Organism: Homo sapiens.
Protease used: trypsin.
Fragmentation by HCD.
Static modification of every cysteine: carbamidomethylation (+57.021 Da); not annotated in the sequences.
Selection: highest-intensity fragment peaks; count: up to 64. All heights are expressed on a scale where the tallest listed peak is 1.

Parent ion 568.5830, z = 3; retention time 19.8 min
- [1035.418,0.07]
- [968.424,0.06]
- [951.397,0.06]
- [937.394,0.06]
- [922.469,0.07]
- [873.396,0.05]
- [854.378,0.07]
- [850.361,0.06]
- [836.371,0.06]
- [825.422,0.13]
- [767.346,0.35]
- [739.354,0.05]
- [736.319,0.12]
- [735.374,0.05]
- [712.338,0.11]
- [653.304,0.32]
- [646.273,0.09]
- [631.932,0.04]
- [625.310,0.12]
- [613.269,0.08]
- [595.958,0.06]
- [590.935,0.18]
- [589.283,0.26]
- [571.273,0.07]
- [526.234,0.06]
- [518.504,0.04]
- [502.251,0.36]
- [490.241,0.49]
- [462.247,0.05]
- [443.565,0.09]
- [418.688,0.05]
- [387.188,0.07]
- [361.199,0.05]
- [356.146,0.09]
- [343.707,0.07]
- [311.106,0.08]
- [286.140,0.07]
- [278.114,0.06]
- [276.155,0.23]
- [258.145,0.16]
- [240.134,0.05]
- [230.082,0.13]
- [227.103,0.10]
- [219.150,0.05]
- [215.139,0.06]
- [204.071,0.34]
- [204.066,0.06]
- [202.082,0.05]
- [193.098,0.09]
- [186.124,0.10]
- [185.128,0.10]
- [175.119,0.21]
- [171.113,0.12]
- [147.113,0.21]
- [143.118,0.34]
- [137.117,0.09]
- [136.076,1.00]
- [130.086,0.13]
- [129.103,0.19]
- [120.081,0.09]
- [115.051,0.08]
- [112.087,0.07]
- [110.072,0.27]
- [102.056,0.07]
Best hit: RFGEYNSNM(+15.99)SPEEK
How sure: very strong
Mods: oxidation on M9; Calculated monoisotopic mass: 1702.7257 Da; Error: +0.9 ppm; Bonds covered: 10 of 13; Protein match: Nucleolar protein 14 (NOP14, P78316); Protein's organism: Homo sapiens; Order not shown by the fragments: R1-G3, P11-E12
Marked peaks:
y1+: 147.113
y2+: 276.155
y4+: 502.251
y5+: 589.283
y6+: 736.319
y7+: 850.361
y8+: 937.394
b3+: 361.199
b4+: 490.241
b5+: 653.304
b6+: 767.346
b7+: 854.378
b8+: 968.424
y1-H2O+: 129.103
y1-NH3+: 130.086
y2-H2O+: 258.145
y3-H2O+: 387.188
y5-H2O+: 571.273
y5-H2O++: 286.140
y8-CH4SO+: 873.396
b7-H2O+: 836.371
b7-H2O++: 418.688
b8-NH3+: 951.397
a4+: 462.247
a5+: 625.310
a6+: 739.354
int(NS): 202.082
int(PE): 227.103
int(YN): 278.114
int(PEE): 356.146
imm E: 102.056
imm R-NH3: 112.087
imm F: 120.081
imm Y: 136.076